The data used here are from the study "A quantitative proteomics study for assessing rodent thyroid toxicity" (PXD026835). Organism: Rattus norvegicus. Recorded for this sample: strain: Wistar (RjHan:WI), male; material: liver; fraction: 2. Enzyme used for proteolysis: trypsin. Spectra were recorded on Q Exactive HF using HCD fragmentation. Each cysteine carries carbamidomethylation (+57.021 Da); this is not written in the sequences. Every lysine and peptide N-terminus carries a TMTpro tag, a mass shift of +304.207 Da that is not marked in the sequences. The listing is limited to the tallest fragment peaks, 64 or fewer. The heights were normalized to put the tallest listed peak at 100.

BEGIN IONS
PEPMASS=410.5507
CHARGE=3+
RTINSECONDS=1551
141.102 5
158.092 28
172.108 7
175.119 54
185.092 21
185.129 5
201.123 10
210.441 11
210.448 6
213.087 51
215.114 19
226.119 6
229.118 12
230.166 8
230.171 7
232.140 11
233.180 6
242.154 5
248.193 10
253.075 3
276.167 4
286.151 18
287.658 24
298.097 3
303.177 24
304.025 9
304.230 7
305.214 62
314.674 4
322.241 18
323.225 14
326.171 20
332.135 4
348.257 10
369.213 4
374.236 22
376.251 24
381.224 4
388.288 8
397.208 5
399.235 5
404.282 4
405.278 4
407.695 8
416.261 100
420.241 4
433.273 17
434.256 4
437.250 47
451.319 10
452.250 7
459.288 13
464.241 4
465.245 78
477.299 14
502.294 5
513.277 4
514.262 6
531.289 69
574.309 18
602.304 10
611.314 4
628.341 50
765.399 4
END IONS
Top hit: CHPDLAGR, firm
Elemental formula: C45[13C]7H85N15[15N]2O15S
Theoretical neutral mass: 1228.6307 Da
Mass error: -0.4 ppm
Source protein: 2-oxo-4-hydroxy-4-carboxy-5-ureidoimidazoline decarboxylase (Urad, M0RCU5)
Organism: Rattus norvegicus
Fragment ions: y1-NH3 at 158.092; y1 at 175.119; int. PD-CO at 185.092; int. LA at 185.129; int. DL-CO at 201.123; int. PD at 213.087; y2-NH3 at 215.114; int. DL at 229.118; y2 at 232.140; y3-NH3 at 286.151; y3 at 303.177; whole tag at 305.214; y6++ at 314.674; int. PDL at 326.171; int. PDLA at 397.208; y4-NH3 at 399.235; b4++ at 407.695; y4 at 416.261; a1 at 437.250; b5++ at 464.241; b1 at 465.245; y5-H2O at 513.277; y5-NH3 at 514.262; y5 at 531.289; a2 at 574.309; b2 at 602.304; y6-NH3 at 611.314; y6 at 628.341; y7 at 765.399